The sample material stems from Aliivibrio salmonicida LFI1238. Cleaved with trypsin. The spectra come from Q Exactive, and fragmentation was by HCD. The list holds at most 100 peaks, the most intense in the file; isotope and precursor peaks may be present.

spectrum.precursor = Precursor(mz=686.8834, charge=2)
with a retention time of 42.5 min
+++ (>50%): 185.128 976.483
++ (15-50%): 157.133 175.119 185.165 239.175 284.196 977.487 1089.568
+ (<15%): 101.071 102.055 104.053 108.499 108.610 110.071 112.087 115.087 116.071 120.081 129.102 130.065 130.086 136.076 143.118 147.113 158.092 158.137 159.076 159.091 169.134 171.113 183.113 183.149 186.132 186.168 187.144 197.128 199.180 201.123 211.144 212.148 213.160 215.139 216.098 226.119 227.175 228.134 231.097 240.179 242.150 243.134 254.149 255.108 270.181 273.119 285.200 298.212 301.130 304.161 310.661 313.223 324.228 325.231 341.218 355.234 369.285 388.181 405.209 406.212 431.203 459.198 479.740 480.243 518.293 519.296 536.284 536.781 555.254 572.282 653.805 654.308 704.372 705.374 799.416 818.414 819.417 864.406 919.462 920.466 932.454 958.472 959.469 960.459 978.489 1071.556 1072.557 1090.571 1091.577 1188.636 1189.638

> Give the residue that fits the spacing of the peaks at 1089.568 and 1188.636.
That is a gap of 99.068, so it matches valine (V) (residue mass 99.068).

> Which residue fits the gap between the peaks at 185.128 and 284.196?
The gap is 99.068, which matches valine (V), residue mass 99.068.

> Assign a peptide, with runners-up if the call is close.
LAVIGTNWITER (0.99)

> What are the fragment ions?
102.055 = E immonium | 112.087 = R-NH3 immonium | 143.118 = int(AV-CO) | 157.133 = a2 | 158.092 = y1-NH3 | 158.137 = a2 13C | 159.076 = int(GT) | 159.091 = W immonium | 171.113 = int(AV) | 175.119 = y1 | 185.128 = b2 | 185.165 = int(VI-CO) | 186.132 = b2 13C | 186.168 = int(VI-CO) 13C | 187.144 = int(IT-CO) | 197.128 = int(IT-H2O) | 213.160 = int(VI) | 215.139 = int(IT) | 216.098 = int(TN) | 231.097 = int(TE) | 255.108 = int(GTN-H2O) | 270.181 = int(VIG) | 273.119 = int(GTN) | 284.196 = b3 | 285.200 = b3 13C | 301.130 = int(NW) | 304.161 = y2 | 341.218 = int(AVIG) | 388.181 = y3-NH3 | 405.209 = y3 | 406.212 = y3 13C | 459.198 = int(GTNW) | 479.740 = y8-H2O^2+ | 480.243 = y8-H2O^2+ 13C | 518.293 = y4 | 519.296 = y4 13C | 536.284 = y9-H2O^2+ | 536.781 = y9-H2O^2+ 13C | 704.372 = y5 | 705.374 = y5 13C | 818.414 = y6 | 819.417 = y6 13C | 919.462 = y7 | 920.466 = y7 13C | 958.472 = y8-H2O | 959.469 = y8-H2O 13C | 976.483 = y8 | 977.487 = y8 13C | 978.489 = y8 13C2 | 1071.556 = y9-H2O | 1072.557 = y9-H2O 13C | 1089.568 = y9 | 1090.571 = y9 13C | 1091.577 = y9 13C2 | 1188.636 = y10 | 1189.638 = y10 13C

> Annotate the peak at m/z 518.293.
The ion y4 gives the peak at m/z 518.293; it corresponds to the last 4 residues (ITER), charge 1+.